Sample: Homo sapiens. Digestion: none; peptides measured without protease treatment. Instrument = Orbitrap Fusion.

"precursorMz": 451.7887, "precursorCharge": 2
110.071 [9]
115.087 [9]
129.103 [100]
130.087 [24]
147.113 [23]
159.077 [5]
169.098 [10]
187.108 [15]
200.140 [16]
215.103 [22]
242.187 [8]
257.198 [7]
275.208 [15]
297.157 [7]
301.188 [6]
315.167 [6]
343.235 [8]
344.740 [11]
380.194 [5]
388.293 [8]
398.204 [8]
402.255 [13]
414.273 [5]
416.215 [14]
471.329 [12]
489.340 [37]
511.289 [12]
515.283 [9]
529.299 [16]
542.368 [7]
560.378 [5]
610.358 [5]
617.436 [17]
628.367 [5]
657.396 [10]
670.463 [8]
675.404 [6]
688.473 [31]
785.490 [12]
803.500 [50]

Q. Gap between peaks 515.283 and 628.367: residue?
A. A gap of 113.084 fits leucine or isoleucine (L/I), residue mass 113.084.

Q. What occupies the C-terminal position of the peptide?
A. K, lysine.

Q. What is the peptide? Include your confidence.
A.
  VDAKTLKK (prob. 99%)

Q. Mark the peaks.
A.
y1 147.113
y2 275.208
y3 388.293
y4 489.340
y5 617.436
y6 688.473
y6++ 344.740
y7 803.500
y7++ 402.255
b2 215.103
b5 515.283
b6 628.367
y1-H2O 129.103
y1-NH3 130.087
y2-H2O 257.198
y4-H2O 471.329
y6-H2O 670.463
y7-H2O 785.490
b6-H2O 610.358
a2 187.108
int AK 200.140
int LK 242.187
int AKT 301.188
int DAK 315.167
int KTL 343.235
int AKTL 414.273
int DAKT 416.215

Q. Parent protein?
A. X-ray repair cross-complementing protein 5 (XRCC5, P13010), residues 279 to 286.

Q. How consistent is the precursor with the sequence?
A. The theoretical m/z is 451.7871, which gives an error of +3.5 ppm.

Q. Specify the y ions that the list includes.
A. y1, y2, y3, y4, y5, y6 and y7.